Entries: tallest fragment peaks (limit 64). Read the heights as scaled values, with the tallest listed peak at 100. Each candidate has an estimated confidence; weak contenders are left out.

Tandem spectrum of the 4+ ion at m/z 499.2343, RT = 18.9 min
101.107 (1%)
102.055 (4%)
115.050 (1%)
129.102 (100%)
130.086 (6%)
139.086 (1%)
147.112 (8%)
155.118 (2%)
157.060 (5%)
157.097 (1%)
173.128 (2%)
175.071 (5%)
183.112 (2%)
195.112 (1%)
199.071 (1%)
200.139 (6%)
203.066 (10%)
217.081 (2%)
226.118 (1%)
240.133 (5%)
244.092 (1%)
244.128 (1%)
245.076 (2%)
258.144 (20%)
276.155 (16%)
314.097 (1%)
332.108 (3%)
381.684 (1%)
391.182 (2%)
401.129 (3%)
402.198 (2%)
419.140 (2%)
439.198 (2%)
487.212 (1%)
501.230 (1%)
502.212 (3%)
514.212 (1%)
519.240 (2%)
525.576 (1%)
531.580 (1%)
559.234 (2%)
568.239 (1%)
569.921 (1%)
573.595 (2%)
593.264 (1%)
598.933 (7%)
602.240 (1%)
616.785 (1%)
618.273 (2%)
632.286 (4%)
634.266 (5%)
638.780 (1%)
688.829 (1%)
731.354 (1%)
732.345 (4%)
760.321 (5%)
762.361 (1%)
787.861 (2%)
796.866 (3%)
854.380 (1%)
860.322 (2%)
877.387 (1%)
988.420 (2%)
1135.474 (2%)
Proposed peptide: AKSDESIKEEDKDQDEK
Certainty: firm, 99%
PTMs: none
Formula: C80H132N22O37
Monoisotopic mass: 1992.9124 Da
Bonds covered: 14 of 16
Protein match: DNA (cytosine-5)-methyltransferase 1 (DNMT1, P26358)
Protein positions: 187-203
Observed mass: 1992.908 Da
Residues whose order the peaks leave open: A1-K2
Ion assignments: 101.11 is imm(K), 102.06 is imm(E), 129.10 is y1-H2O, 130.09 is y1-NH3, 147.11 is y1, 175.07 is int. SD-CO, 183.11 is b2-NH3, 199.07 is int. ES-H2O, 200.14 is b2, 203.07 is int. SD, 217.08 is int. ES, 244.09 is int. DQ, 244.13 is int. DK, 245.08 is int. DE, 258.14 is y2-H2O, 276.16 is y2, 314.10 is int. SDE-H2O, 332.11 is int. SDE, 381.68 is y6²⁺, 391.18 is y3, 402.20 is b4, 419.14 is int. SDES, 439.20 is y7²⁺, 487.21 is int. DKDQ, 501.23 is y4-H2O, 502.21 is y4-NH3, 514.21 is b5-NH3, 519.24 is y4, 531.58 is y13³⁺, 559.23 is y9-H2O²⁺, 568.24 is y9²⁺, 569.92 is y14³⁺, 573.60 is b15³⁺, 598.93 is y15³⁺, 616.79 is b11²⁺, 618.27 is b6, 632.29 is y10²⁺, 634.27 is y5, 688.83 is y11²⁺, 731.35 is b7, 732.35 is y12²⁺, 762.36 is y6, 787.86 is y13-H2O²⁺, 796.87 is y13²⁺, 854.38 is y14²⁺, 877.39 is y7, 988.42 is y8-H2O, 1135.47 is y9

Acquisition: The sample under study is from Homo sapiens. Proteolytic enzyme: trypsin. The technique used to fragment the peptides was HCD.